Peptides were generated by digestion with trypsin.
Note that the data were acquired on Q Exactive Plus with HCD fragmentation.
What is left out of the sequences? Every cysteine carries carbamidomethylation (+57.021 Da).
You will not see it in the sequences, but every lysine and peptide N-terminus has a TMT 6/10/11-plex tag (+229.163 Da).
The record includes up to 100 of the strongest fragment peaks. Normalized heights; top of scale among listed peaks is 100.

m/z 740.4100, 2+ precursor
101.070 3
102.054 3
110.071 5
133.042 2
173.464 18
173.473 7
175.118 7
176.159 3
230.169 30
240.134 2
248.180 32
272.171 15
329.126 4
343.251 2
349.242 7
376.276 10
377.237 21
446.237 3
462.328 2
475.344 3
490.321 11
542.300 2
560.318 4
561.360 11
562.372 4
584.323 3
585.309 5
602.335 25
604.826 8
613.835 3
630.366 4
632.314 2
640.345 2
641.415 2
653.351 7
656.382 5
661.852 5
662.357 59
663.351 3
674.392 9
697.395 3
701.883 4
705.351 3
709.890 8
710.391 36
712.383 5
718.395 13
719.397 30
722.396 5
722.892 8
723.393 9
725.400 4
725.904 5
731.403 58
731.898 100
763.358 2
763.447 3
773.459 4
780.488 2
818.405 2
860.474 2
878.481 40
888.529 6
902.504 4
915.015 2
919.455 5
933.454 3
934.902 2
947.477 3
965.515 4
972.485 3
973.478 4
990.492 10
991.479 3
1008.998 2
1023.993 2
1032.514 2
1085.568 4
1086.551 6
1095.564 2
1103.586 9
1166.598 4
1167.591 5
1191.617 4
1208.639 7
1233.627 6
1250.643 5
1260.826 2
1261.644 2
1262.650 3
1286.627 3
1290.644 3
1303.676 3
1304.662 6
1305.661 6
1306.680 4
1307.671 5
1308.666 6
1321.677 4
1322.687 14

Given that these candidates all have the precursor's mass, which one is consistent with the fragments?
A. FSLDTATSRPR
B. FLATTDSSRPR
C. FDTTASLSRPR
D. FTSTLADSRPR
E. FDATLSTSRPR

Best fit: B

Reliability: confident
Fragment assignments:
y1: 175.118
y2: 272.171
y5: 602.335
y7: 818.405
y8: 919.455
y9: 990.492
y10: 1103.586
b1: 377.237
b2: 490.321
b3: 561.360
b5: 763.447
b6: 878.481
b7: 965.515
b9: 1208.639
b9++: 604.826
b10++: 653.351
y5-H2O: 584.323
y5-NH3: 585.309
y9-H2O: 972.485
y10-H2O: 1085.568
y10-NH3: 1086.551
b6-H2O: 860.474
b9-NH3: 1191.617
a1: 349.242
a2: 462.328
precursor-H2O++: 731.403
precursor-NH3++: 731.898
whole tag: 230.169